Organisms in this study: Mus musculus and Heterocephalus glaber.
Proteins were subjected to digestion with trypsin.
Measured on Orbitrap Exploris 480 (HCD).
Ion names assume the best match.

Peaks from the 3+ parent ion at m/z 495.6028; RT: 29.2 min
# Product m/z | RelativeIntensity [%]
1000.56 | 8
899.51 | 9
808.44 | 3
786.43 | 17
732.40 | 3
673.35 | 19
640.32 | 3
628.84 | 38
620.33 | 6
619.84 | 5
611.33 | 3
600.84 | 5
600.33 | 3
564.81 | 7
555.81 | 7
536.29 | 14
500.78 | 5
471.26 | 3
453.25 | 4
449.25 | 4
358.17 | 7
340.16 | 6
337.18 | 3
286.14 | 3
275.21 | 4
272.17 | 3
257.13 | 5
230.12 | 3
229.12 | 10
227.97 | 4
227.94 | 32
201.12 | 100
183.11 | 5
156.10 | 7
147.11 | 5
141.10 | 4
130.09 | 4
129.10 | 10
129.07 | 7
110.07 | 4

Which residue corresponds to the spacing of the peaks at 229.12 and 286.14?
Difference 57.02, in line with glycine (G) (residue mass 57.02).

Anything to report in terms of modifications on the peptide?
Yes, list propionamide on C11.

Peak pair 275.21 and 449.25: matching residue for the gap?
The separation is 174.04, consistent with cysteine (C) with propionamide at residue mass 174.05.

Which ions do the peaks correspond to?
  147.11 y1 +K
  275.21 y2 +K
  449.25 y3 +C(pam)
  536.29 y4 +S
  673.35 y5 +H
  337.18 y5(2+)
  786.43 y6 +L
  899.51 y7 +L
  1000.56 y8 +T
  500.78 y8(2+)
  564.81 y9(2+) +Q
  600.33 y10(2+) +A
  628.84 y11(2+) +G
  229.12 b2 +DI
  286.14 b3 +G
  129.10 y1-18
  130.09 y1-17
  555.81 y9-18(2+)
  619.84 y11-18(2+)
  620.33 y11-17(2+)
  201.12 a2
  129.07 internal GA
  257.13 internal GAQ
  358.17 internal GAQT
  110.07 immonium H
  600.84 y10(2+) M+1

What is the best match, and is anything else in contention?
DIGAQTLLHSC(pam)KK
Match confidence: strong, 90%

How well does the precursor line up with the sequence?
+3.3 ppm, based on a calculated m/z of 495.6012.

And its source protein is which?
Cytosolic non-specific dipeptidase (GW7_18554, G5BAR1, Heterocephalus glaber), residues 290 to 302; it is shared, with other genes numbering 1.

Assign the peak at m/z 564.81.
m/z 564.81 is identified as y9(2+), representing the last 9 residues (QTLLHSCKK), charge 2+.

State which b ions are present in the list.
b2 and b3.